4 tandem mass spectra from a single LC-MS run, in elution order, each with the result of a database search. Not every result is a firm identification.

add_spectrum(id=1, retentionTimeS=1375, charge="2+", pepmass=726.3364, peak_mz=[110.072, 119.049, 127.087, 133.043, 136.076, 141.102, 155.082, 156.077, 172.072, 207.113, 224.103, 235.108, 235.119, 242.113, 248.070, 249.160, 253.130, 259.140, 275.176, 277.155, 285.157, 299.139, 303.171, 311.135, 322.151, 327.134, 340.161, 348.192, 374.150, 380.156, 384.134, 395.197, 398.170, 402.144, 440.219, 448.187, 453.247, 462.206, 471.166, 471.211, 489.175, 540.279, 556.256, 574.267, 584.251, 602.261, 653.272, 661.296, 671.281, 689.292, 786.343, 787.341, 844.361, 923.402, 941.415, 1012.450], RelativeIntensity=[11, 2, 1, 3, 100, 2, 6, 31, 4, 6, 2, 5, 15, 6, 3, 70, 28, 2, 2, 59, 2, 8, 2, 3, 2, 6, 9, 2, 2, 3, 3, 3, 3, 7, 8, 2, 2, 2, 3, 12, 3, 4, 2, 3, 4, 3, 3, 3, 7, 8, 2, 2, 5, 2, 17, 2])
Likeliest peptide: LYYAPGSC(cam)SLSPH
Reliability: firm, 99%
Precursor error: +2.2 ppm
Bond coverage: 10 of 12
Termini: one end was not made by the enzyme
Matched peaks:
* 110.072 = imm H
* 127.087 = internal PG-CO
* 133.043 = imm C(cam)
* 136.076 = imm Y
* 155.082 = internal PG
* 156.077 = y1
* 207.113 = internal YA-CO
* 224.103 = internal PGS-H2O
* 235.108 = internal YA
* 235.119 = y2-H2O
* 242.113 = internal PGS
* 248.070 = internal SC(cam)
* 249.160 = a2
* 253.130 = y2
* 277.155 = b2
* 299.139 = internal YY-CO
* 322.151 = y3-H2O
* 327.134 = internal YY
* 340.161 = y3
* 398.170 = internal YYA
* 402.144 = internal PGSC(cam)
* 440.219 = b3
* 448.187 = internal SC(cam)SL
* 453.247 = y4
* 462.206 = y9-H2O^2
* 471.211 = y9^2
* 489.175 = internal PGSC(cam)S
* 540.279 = y5
* 602.261 = internal PGSC(cam)SL
* 787.341 = y7
* 844.361 = y8
* 923.402 = y9-H2O
* 941.415 = y9
* 1012.450 = y10

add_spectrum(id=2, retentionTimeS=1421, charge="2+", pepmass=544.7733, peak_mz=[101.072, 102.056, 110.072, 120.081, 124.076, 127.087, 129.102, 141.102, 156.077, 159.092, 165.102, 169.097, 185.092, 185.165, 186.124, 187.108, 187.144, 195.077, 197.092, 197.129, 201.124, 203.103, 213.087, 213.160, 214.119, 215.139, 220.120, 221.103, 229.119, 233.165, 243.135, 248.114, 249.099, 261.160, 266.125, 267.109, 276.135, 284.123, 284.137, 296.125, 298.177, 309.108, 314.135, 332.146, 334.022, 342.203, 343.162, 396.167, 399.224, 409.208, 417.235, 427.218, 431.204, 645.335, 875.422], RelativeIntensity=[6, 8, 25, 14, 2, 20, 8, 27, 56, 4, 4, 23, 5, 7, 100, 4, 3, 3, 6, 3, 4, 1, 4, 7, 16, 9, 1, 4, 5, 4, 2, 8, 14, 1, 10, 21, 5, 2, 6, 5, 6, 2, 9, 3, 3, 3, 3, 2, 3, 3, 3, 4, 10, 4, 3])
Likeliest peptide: NVETTLFQH
Reliability: firm, 99%
Precursor error: +2.0 ppm
Bond coverage: 6 of 8
Termini: one end was not made by the enzyme
Matched peaks:
* 101.072 = imm Q
* 102.056 = imm E
* 110.072 = imm H
* 120.081 = imm F
* 156.077 = y1
* 185.092 = internal TT-H2O
* 186.124 = a2
* 187.144 = internal TL-CO
* 197.092 = b2-NH3
* 197.129 = internal TL-H2O
* 201.124 = internal VE-CO
* 203.103 = internal TT
* 214.119 = b2
* 215.139 = internal TL
* 229.119 = internal VE
* 233.165 = internal LF-CO
* 261.160 = internal LF
* 266.125 = y2-H2O
* 267.109 = y2-NH3
* 276.135 = internal FQ
* 284.137 = y2
* 314.135 = internal ETT-H2O
* 332.146 = internal ETT
* 343.162 = b3
* 431.204 = y3
* 645.335 = y5
* 875.422 = y7

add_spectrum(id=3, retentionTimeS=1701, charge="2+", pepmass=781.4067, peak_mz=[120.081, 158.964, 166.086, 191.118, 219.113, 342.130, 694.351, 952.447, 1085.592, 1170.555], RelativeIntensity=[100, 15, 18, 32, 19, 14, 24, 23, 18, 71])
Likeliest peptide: FASGNPVRPEDIIF
Reliability: good, 90%
Precursor error: +3.3 ppm
Bond coverage: 4 of 13
Termini: one end was not made by the enzyme
Matched peaks:
* 120.081 = imm F
* 166.086 = y1
* 191.118 = a2
* 219.113 = b2
* 342.130 = internal PED
* 694.351 = internal PVRPED
* 1085.592 = y9
* 1170.555 = b11

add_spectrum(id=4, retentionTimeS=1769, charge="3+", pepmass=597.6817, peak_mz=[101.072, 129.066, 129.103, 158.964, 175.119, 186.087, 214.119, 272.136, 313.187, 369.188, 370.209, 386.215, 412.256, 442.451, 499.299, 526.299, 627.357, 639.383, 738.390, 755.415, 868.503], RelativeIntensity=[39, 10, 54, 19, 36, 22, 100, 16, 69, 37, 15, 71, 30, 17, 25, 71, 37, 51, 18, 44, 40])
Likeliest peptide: (cam)-VGVVNIGQVLQQIPNR
Reliability: fair, 75%
Competing matches: something unlisted (speculative, 25%)
Matched peaks:
* 101.072 = imm Q
* 129.103 = a1
* 175.119 = y1
* 186.087 = internal GQ
* 214.119 = b2
* 272.136 = y2-NH3
* 313.187 = b3
* 369.188 = y3-NH3
* 370.209 = internal LQQ
* 386.215 = y3
* 412.256 = b4
* 499.299 = y4
* 526.299 = b5
* 627.357 = y5
* 639.383 = b6
* 738.390 = y6-NH3
* 755.415 = y6
* 868.503 = y7

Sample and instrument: Peptides were generated by digestion with trypsin. The experiment used Q Exactive as its mass spectrometer.